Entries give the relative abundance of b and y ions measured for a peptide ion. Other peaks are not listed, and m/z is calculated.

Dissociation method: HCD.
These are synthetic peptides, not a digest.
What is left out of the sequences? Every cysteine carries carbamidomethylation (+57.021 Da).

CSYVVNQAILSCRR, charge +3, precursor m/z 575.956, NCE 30
739.898 <1000> [y12^2+], 608.833 <770> [y10^2+], 658.367 <700> [y11^2+]
783.414 <360> [y13^2+], 559.298 <280> [y9^2+], 248.070 <170> [b2]
175.119 <130> [y1], 411.133 <130> [b3], 502.277 <50> [y8^2+]
346.187 <20> [y5^2+], 438.248 <20> [y7^2+], 510.202 <20> [b4]
402.729 <10> [y6^2+], 875.488 <10> [y7]

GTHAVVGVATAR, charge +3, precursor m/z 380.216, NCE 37
418.241 <1000> [y4], 367.172 <730> [b4], 175.119 <560> [y1]
347.204 <530> [y3], 296.135 <510> [b3], 466.241 <240> [b5]
246.156 <220> [y2], 574.331 <210> [y6], 622.331 <150> [b7]
517.309 <60> [y5], 565.309 <30> [b6]

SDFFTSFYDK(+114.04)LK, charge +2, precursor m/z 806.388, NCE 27
1115.573 <1000> [y8], 1014.525 <870> [y7], 350.135 <740> [b3]
780.425 <430> [y5], 927.493 <410> [y6], 1262.642 <330> [y9]
617.362 <190> [y4], 598.251 <160> [b5], 705.359 <160> [y10^2+]
497.203 <150> [b4], 631.824 <140> [y9^2+], 502.335 <130> [y3]
203.066 <110> [b2], 147.113 <90> [y1], 260.197 <60> [y2]
558.290 <50> [y8^2+], 685.283 <40> [b6], 1409.710 <40> [y10]
832.351 <30> [b7], 1465.663 <30> [b11], 1352.579 <20> [b10]
762.872 <10> [y11^2+], 995.415 <10> [b8], 1110.442 <10> [b9]

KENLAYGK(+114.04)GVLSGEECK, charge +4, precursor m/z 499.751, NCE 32
709.282 <1000> [y6], 485.272 <790> [b4], 622.250 <700> [y5]
556.309 <570> [b5], 307.143 <450> [y2], 978.456 <360> [y9]
372.188 <320> [b3], 822.366 <300> [y7], 147.113 <290> [y1]
436.186 <250> [y3], 719.372 <180> [b6], 258.145 <170> [b2]
565.229 <140> [y4], 538.280 <130> [b9^2+], 720.843 <110> [y12^2+]
355.145 <100> [y6^2+], 639.311 <80> [y11^2+], 1018.532 <80> [b8]
243.140 <70> [b4^2+], 610.801 <70> [y10^2+], 587.814 <60> [b10^2+]
776.394 <60> [b7], 921.435 <60> [y8], 509.769 <50> [b8^2+]
1075.553 <50> [b9], 311.629 <40> [y5^2+]

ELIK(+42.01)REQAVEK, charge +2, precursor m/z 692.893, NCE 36
1010.563 <1000> [b8], 147.113 <710> [y1], 276.155 <570> [y2]
1109.631 <540> [b9], 243.134 <460> [b2], 1238.674 <370> [b10]
1029.569 <300> [y8], 939.526 <280> [b7], 1142.653 <270> [y9]
505.785 <230> [b8^2+], 811.467 <190> [b6], 375.224 <180> [y3]
446.261 <160> [y4], 682.425 <160> [b5], 859.463 <160> [y7]
571.830 <140> [y9^2+], 628.372 <140> [y10^2+], 703.362 <50> [y6]
574.320 <40> [y5]

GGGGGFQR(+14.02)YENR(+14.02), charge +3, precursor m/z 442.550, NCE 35
447.233 <1000> [y6^2+], 577.789 <990> [y9^2+], 549.278 <950> [y8^2+]
606.299 <780> [y10^2+], 115.050 <760> [b2], 520.767 <540> [y7^2+]
303.178 <470> [y2], 595.283 <440> [y4], 189.135 <280> [y1]
383.204 <230> [y5^2+], 172.072 <170> [b3], 432.220 <140> [y3]
634.810 <70> [y11^2+], 229.093 <50> [b4], 1023.464 <40> [b10]

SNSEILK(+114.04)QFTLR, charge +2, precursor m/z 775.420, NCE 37
1019.600 <1000> [y7], 906.516 <780> [y6], 664.378 <590> [y5]
1132.684 <460> [y8], 202.082 <450> [b2], 536.319 <300> [y4]
175.119 <220> [y1], 389.251 <190> [y3], 418.157 <190> [b4]
289.114 <180> [b3], 1348.758 <160> [y10], 1261.726 <140> [y9]
288.203 <110> [y2], 531.241 <50> [b5], 510.303 <40> [y7^2+]
453.761 <30> [y6^2+], 631.367 <20> [y9^2+], 886.463 <10> [b7]

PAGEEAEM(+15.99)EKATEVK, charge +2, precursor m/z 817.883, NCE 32
733.838 <1000> [y13^2+], 246.181 <938> [y2], 355.161 <812> [b4]
769.356 <750> [y14^2+], 484.204 <625> [b5], 169.097 <562> [b2]
1151.561 <562> [y10], 147.113 <438> [y1], 226.119 <438> [b3]
547.309 <438> [y5], 684.284 <438> [b7], 1080.524 <438> [y9]
555.241 <375> [b6], 476.271 <312> [y4], 675.404 <312> [y6]
804.446 <250> [y7], 951.482 <250> [y8], 1280.604 <250> [y11]
1389.584 <250> [b13], 744.830 <188> [b14^2+], 1466.668 <188> [y13]
375.224 <125> [y3], 695.296 <125> [b13^2+], 960.362 <125> [b9]
580.250 <62> [b11^2+], 1159.494 <62> [b11], 1537.705 <62> [y14]

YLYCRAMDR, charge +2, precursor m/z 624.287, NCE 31
175.119 <1000> [y1], 1073.454 <880> [b8], 277.155 <320> [b2]
492.223 <140> [y4], 486.213 <100> [y7^2+], 542.755 <80> [y8^2+]
756.350 <40> [b5], 290.146 <30> [y2], 324.666 <30> [y5^2+]
404.681 <30> [y6^2+], 958.427 <20> [b7]

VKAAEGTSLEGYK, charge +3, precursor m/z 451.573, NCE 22
496.240 <1000> [y4], 696.356 <850> [y6], 609.324 <600> [y5]
367.198 <460> [y3], 348.682 <260> [y6^2+], 744.389 <210> [b8]
305.166 <180> [y5^2+], 556.309 <170> [b6], 627.322 <170> [y12^2+]
657.357 <170> [b7], 228.171 <130> [b2], 329.182 <130> [b7^2+]
399.206 <130> [y7^2+], 147.113 <120> [y1], 499.287 <100> [b5]
854.425 <80> [y8], 372.698 <60> [b8^2+], 429.240 <60> [b9^2+]
250.147 <50> [b5^2+], 797.404 <50> [y7], 857.473 <50> [b9]
278.658 <40> [b6^2+], 310.176 <40> [y2], 493.761 <30> [b10^2+]
563.275 <30> [y11^2+], 248.624 <20> [y4^2+], 370.245 <20> [b4]
427.716 <20> [y8^2+], 522.272 <20> [b11^2+], 299.208 <10> [b3]
492.238 <10> [y9^2+], 983.468 <10> [y9]

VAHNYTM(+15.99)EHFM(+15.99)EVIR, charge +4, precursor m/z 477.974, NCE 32
288.203 <1000> [y2], 175.119 <730> [y1], 516.314 <540> [y4]
612.281 <517> [y9^2+], 387.271 <506> [y3], 474.242 <449> [y7^2+]
308.172 <405> [b3], 810.418 <371> [y6], 603.940 <348> [y14^3+]
422.215 <326> [b4], 585.278 <270> [b5], 662.805 <259> [y10^2+]
801.358 <236> [y12^2+], 550.235 <214> [b9^2+], 171.113 <124> [b2]
538.763 <124> [y8^2+], 744.336 <124> [y11^2+], 623.769 <112> [b10^2+]
947.477 <101> [y7], 697.287 <79> [b11^2+], 405.713 <67> [y6^2+]
343.666 <56> [b6^2+], 465.194 <56> [b11^3+], 416.182 <45> [b10^3+]
686.326 <45> [b6], 1076.519 <45> [y8], 211.611 <34> [b4^2+]
293.143 <34> [b5^2+], 962.404 <34> [b8], 332.178 <11> [y5^2+]
367.159 <11> [b9^3+]